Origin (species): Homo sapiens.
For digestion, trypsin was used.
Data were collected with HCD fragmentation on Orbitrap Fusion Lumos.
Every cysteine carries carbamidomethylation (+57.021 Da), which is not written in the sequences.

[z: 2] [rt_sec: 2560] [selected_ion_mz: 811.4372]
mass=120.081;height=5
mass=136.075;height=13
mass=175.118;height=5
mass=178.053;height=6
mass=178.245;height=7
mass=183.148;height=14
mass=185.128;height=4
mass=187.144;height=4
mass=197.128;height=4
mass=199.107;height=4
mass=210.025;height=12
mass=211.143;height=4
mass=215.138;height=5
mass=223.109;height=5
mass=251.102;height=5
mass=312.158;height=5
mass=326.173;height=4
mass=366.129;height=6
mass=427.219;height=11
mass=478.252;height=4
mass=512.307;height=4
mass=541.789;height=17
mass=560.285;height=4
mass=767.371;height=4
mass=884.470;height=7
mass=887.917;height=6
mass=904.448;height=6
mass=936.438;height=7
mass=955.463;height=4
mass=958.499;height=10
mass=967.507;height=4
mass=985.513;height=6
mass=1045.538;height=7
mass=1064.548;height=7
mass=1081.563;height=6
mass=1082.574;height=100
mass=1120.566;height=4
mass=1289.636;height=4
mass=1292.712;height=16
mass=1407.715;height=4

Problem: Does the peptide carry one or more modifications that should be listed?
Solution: Yes, namely a heavy SILAC label on R15.

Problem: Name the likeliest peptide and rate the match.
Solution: LTDPIPTTETSIAPR[Label:13C(6)15N(4)], probability 0.99

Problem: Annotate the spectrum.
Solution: {"int. PI-CO": 183.15, "y1": 185.13, "a2": 187.14, "b2-H2O": 197.13, "int. PT": 199.11, "int. PI": 211.14, "b2": 215.14, "b3-H2O": 312.16, "int. DPI": 326.17, "b4": 427.22, "y10++": 541.79, "y8": 884.47, "y9-H2O": 967.51, "y9": 985.51, "y10-H2O": 1064.55, "y10": 1082.57, "y12": 1292.71, "y13": 1407.72}

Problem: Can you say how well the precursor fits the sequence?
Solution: The m/z calculates to 811.4372, so the error is 0.0 ppm.

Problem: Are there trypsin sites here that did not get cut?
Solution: The peptide contains none.